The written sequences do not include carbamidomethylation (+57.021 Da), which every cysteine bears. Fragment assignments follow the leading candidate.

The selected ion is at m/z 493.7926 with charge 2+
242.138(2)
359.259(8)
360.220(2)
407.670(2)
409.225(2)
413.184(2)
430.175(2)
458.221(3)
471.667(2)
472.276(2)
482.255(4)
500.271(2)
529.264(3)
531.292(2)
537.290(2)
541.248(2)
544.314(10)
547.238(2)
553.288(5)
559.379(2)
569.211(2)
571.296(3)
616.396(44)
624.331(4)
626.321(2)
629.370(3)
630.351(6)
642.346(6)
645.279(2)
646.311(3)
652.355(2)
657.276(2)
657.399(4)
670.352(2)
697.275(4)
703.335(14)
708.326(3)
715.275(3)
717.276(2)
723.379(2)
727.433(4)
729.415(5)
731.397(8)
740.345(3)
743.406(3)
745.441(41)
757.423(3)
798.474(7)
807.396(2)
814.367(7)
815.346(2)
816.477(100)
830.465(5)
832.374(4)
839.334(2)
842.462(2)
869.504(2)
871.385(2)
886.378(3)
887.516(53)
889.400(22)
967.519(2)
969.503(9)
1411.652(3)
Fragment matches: 359.259 y3 | 559.379 y5 | 616.396 y6 | 745.441 y7 | 816.477 y8 | 887.516 y9 | 529.264 b6 | 727.433 y7-18 | 798.474 y8-18 | 869.504 y9-18
Putative peptide: VAAEGTVLVK (near certain)
Formula: C44H79N11O14
Theoretical neutral mass: 985.5808 Da
Precursor error: -10.3 ppm
Explained intensity: 57%
Bond coverage: 7 of 9
Source protein: Probable beta-glucosidase E (PDIGIT_LOCUS1362, A0A9W4U620)

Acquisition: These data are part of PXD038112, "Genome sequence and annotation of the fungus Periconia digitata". Organism: Periconia digitata. Sample details: strain: Y3 (CNCM I-4278); material: mycelium. Enzyme used for proteolysis: trypsin. The peptides were measured on timsTOF Pro.